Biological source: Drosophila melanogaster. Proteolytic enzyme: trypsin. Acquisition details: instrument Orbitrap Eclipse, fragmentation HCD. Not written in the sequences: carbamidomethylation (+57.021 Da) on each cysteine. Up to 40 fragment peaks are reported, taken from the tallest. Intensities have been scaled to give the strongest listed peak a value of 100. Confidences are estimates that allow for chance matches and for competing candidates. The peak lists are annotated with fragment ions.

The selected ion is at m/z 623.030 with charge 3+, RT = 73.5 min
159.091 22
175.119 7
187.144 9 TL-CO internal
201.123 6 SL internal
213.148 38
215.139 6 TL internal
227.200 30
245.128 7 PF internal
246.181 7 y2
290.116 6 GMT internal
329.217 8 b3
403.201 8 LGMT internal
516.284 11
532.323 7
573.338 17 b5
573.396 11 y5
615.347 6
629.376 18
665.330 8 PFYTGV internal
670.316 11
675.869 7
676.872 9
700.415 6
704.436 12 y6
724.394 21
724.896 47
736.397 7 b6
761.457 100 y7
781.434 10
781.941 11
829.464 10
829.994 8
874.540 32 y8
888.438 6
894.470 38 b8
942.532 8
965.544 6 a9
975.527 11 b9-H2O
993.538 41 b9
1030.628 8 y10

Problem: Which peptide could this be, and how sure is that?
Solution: KSLPFYTGVLGMTLLVK (99%)